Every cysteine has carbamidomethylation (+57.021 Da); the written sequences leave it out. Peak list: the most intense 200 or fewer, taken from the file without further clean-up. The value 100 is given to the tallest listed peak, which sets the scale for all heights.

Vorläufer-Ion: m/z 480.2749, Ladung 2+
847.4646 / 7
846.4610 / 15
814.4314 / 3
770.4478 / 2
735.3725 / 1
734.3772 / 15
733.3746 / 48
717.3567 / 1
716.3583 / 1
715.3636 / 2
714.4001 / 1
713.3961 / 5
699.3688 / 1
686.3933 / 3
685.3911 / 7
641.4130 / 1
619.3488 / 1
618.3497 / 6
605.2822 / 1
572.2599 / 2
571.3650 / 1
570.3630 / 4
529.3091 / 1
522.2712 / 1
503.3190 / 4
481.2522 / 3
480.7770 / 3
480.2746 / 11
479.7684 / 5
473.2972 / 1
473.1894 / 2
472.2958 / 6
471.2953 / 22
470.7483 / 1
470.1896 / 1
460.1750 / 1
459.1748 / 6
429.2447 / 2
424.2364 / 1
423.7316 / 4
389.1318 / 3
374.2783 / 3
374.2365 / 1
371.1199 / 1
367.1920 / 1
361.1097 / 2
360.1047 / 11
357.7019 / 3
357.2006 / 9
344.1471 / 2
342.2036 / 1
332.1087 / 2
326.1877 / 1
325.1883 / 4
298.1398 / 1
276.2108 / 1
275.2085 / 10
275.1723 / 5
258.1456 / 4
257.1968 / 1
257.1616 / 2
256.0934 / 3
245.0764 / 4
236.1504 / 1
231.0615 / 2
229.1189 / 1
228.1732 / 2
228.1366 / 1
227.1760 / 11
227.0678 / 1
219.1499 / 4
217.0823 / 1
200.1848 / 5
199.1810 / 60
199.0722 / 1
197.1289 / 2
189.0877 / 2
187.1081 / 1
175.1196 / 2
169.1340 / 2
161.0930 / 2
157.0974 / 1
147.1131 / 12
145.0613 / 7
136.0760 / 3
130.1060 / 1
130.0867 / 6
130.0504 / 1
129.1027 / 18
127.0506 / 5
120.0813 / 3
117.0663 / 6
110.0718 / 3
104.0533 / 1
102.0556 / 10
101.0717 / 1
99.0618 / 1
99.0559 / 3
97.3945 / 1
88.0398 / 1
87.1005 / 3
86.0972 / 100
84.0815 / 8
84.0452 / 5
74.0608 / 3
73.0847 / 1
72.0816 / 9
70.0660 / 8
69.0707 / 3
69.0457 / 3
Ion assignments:
147.1131  y1 +K
275.2085  y2 +K
374.2783  y3 +V
503.3190  y4 +E
618.3497  y5 +D
733.3746  y6 +D
367.1920  y6 2+
846.4610  y7 +I
423.7316  y7 2+
227.1760  b2 +II
342.2036  b3 +D
129.1027  y1-H2O
130.0867  y1-NH3
257.1968  y2-H2O
715.3636  y6-H2O
716.3583  y6-NH3
199.1810  a2
480.2746  precursor 2+
217.0823  int DE-CO
227.0678  int DE-H2O
228.1732  int VK
229.1189  int ID
231.0615  int DD
245.0764  int DE
344.1471  int IDD
360.1047  int DDE
459.1748  int DDEV
473.1894  int IDDE
72.0816  imm(V)
84.0452  imm(E-H2O)
84.0815  imm(K-NH3)
86.0972  imm(L/I)
88.0398  imm(D)
102.0556  imm(E)
73.0847  imm(V) isotope
87.1005  imm(L/I) isotope
130.1060  y1-H2O isotope
200.1848  a2 isotope
276.2108  y2 isotope
361.1097  int DDE isotope
424.2364  y7 2+ isotope
460.1750  int DDEV isotope
480.7770  precursor 2+ isotope
619.3488  y5 isotope
734.3772  y6 isotope
847.4646  y7 isotope
Top candidate: IIDDEVKK [firm, 99%]
Modifications: none
Explained intensity: 69%
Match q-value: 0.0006
From protein: Prolyl-tRNA synthetase (NEZAVI_LOCUS3256, A0A9P0H018)
Taxon: Nezara viridula
Residues whose order the peaks leave open: none

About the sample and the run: Source organism: Nezara viridula. Conditions of this sample: material: salivary glands; sex and stage: mature female; extract: soluble protein extract, trypsin digest. Cleaved with trypsin. These spectra were measured on Q Exactive Plus.